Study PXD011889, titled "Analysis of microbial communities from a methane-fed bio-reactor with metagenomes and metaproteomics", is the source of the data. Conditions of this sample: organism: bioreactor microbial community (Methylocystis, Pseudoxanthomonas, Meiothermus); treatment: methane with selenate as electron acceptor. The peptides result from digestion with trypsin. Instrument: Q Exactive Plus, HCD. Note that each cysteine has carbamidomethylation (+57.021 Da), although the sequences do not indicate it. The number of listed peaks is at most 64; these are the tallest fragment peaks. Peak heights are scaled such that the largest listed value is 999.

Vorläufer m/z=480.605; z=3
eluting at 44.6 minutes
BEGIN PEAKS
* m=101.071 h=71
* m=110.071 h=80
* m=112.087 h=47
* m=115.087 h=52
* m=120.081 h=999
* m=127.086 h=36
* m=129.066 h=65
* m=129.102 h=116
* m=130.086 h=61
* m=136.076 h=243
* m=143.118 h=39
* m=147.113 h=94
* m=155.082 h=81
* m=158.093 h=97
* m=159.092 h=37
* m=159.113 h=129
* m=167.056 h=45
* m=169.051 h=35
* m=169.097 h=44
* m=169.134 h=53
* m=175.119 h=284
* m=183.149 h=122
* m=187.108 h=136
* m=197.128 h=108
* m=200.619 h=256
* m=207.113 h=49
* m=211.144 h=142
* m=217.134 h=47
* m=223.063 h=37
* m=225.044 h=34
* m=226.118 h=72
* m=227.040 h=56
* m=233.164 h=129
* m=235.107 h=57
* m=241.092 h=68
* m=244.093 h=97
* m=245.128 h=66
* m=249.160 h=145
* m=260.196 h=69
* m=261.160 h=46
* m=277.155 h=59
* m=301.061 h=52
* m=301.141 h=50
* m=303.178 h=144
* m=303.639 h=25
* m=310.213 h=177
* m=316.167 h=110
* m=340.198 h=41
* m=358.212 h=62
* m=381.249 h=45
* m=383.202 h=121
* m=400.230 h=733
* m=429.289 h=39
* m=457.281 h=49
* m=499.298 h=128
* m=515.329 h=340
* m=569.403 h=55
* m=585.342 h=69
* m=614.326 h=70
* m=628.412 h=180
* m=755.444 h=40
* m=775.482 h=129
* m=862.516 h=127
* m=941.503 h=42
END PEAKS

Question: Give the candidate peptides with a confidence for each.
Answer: FPLVAGLGADVPGAR (secure, 99%)

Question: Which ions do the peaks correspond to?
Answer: internal AG-CO (101.071), immonium R-NH3 (112.087), immonium F (120.081), internal PG-CO (127.086), internal AG (129.066), internal PG (155.082), y1-NH3 (158.093), internal VP-CO (169.134), y1 (175.119), internal PL-CO (183.149), internal VP (197.128), y4^2+ (200.619), internal PL (211.144), a2 (217.134), internal PGA (226.118), internal GAD (244.093), b2 (245.128), y3 (303.178), internal PLV (310.213), b3-H2O (340.198), b3 (358.212), internal PLVA (381.249), y4-NH3 (383.202), y4 (400.230), a4 (429.289), b4 (457.281), y5 (499.298), b6 (585.342), y6 (614.326), b8 (755.444), b10 (941.503)

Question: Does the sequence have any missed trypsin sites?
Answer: It has none.

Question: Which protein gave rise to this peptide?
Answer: Tungsten-containing formylmethanofuran dehydrogenase subunit B (LMG27198_18080, A0A9W6GTM7, Methylocystis echinoides), residues 29 to 43.